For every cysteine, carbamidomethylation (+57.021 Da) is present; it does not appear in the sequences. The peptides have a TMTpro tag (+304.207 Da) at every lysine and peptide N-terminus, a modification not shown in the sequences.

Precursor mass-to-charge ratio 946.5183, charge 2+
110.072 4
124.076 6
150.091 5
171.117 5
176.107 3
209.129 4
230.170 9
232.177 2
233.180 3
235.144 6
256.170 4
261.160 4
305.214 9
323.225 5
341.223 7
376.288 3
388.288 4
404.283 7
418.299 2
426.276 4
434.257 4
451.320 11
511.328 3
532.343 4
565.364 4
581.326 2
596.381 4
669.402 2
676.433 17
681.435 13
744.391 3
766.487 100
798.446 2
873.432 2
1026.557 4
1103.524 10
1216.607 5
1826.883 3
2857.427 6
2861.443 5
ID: EFYETEIPQK (0.99)
Modifications: only the fixed ones; Calculated mass: 1891.0224 Da; Matched intensity: 21%; Backbone bonds with an ion: 7 of 9; Source protein: Coiled-coil domain-containing protein 141 (CCDC141, Q6ZP82); Position in protein: 583-592; Order not shown by the fragments: T5-E6, P8-Q9
Peak assignments: intact tag (305.214) | b1+ (434.257) | y1+ (451.320) | b2+ (581.326) | y3+ (676.433) | b3+ (744.391) | b4+ (873.432) | b6+ (1103.524) | b7+ (1216.607)

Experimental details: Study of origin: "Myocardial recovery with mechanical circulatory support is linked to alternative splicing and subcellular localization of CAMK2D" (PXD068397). Taxon: Homo sapiens. For digestion, trypsin was used. The spectra were recorded on Q Exactive HF-X. These are deconvoluted peaks, so an ion of higher charge, the precursor included, can appear at its 1+ m/z.